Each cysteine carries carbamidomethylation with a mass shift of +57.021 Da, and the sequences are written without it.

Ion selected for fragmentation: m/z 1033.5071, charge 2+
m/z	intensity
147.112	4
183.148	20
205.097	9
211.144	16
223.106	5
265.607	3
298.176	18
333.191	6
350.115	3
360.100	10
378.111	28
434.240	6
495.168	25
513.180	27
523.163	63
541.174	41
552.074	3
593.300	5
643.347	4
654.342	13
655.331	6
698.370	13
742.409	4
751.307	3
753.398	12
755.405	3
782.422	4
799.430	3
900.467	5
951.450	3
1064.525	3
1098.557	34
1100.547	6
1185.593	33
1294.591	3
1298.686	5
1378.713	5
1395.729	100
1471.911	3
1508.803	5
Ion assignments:
- y12, 1395.729
- y9, 1098.557
- y10, 1185.593
- int. LP-CO, 183.148
- int. PIS, 298.176
- int. LP, 211.144
- y5, 654.342
- y12^2+, 698.370
- y6, 753.398
- y3, 434.240
- y2, 333.191
- y7, 900.467
- y12-NH3, 1378.713
- y11, 1298.686
- y10^2+, 593.300
- y13, 1508.803
- y1, 147.112
- int. PISPTF, 643.347
Possible peptides:
#1 CFSYLPISPTFVGYTWK: 0.99
Bond coverage: 11 of 16
Source protein: Solute carrier family 23 member 2 (SLC23A2, Q9UGH3)
Position in protein: 615-631
Protein's organism: Homo sapiens
Neutral mass: 2065.000 Da

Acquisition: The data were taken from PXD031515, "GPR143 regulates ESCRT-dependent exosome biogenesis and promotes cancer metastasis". The sample was obtained from Homo sapiens. Instrument of acquisition: Q Exactive.